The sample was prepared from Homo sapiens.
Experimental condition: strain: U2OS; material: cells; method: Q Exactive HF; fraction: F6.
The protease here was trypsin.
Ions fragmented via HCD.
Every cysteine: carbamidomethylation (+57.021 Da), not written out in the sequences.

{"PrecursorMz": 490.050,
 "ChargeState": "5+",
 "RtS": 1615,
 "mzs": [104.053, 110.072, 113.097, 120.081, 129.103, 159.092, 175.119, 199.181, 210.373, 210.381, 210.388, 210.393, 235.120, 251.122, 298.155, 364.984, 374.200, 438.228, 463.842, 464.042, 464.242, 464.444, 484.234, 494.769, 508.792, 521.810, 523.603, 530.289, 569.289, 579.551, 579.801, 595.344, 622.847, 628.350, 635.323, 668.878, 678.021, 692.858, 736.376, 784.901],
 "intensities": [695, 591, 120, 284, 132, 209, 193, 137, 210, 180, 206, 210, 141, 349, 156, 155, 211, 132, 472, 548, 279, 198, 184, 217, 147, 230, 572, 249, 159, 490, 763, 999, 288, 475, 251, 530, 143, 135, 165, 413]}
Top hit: MPWKPTHPSSTHALAEWASRR (99%)
Monoisotopic mass: 2445.2124 Da | Bond coverage: 11 of 20 | Protein: M-phase inducer phosphatase 2 (CDC25B, P30305) | Location: 201-221 | Organism: Homo sapiens | Observed mass: 2445.214 Da
Peaks accounted for: 104.053 -> Imm-M, 110.072 -> Imm-H, 159.092 -> Imm-W, 175.119 -> y1, 438.228 -> y7^2, 463.842 -> y20^5, 464.042 -> y20^5 M+1, 464.242 -> y20^5 M+2, 464.444 -> y20^5 M+3, 494.769 -> y8^2, 523.603 -> y14^3, 530.289 -> y9^2, 569.289 -> y15^3, 635.323 -> y17^3, 678.021 -> y18^3, 692.858 -> y12^2, 736.376 -> y13^2, 784.901 -> y14^2